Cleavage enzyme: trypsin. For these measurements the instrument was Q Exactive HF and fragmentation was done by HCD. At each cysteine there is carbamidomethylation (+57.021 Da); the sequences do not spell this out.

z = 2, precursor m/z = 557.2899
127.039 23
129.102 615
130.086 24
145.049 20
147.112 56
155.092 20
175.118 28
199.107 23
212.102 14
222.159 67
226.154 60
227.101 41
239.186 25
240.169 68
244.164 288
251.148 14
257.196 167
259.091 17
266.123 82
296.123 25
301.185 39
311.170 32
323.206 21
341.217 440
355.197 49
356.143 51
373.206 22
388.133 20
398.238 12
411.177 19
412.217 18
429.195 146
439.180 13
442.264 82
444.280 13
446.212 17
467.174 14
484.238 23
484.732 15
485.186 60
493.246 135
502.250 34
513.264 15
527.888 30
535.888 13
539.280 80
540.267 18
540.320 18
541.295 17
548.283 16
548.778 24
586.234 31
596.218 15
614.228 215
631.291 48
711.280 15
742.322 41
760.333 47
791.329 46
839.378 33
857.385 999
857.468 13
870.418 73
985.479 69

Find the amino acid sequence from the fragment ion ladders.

The 2+ precursor at m/z 557.2899 corresponds to a neutral mass of 1112.565 Da.

y series read C-terminus first; origin at water plus a proton (19.018):
y1 147.112: +128.094 = K
y2 244.164: +97.052 = P
y3 373.206: +129.042 = E
y4 502.250: +129.044 = E
y5 631.291: +129.041 = E
y6 760.333: +129.042 = E
y7 857.385: +97.052 = P
y8 985.479: +128.094 = K
Step from the last y ion to MH+: 128.09 = K

From the N-terminus, the b series, with one proton (1.007) as its origin:
b2 257.196: +256.189 = a gap consistent with K + K
b? 870.418: +613.222 = an open gap
From the last b ion to the whole peptide (MH+, less water): 225.14 = maybe K + P; order not shown

The peptide assignment is KKPEEEEPK, for which the calculated mass is 1112.571 Da.

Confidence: very high, 99%
Peak labels: 857.385 -> y7, 129.102 -> y1-H2O, 244.164 -> y2, 614.228 -> int. PEEEE, 257.196 -> b2, 429.195 -> y7²⁺, 493.246 -> y8²⁺, 870.418 -> b7, 985.479 -> y8, 240.169 -> b2-NH3, 226.154 -> y2-H2O, 485.186 -> int. PEEE, 147.112 -> y1, 356.143 -> int. PEE, 355.197 -> y3-H2O, 631.291 -> y5, 760.333 -> y6, 227.101 -> int. PE, 742.322 -> y6-H2O, 502.250 -> y4, 839.378 -> y7-H2O, 239.186 -> b2-H2O, 548.778 -> prec-NH3²⁺, 130.086 -> y1-NH3, 199.107 -> int. PE-CO, 484.238 -> b8²⁺, 373.206 -> y3, 388.133 -> int. EEE, 259.091 -> int. EE, 548.283 -> prec-H2O²⁺, 711.280 -> int. PEEEEP, 484.732 -> y8-NH3²⁺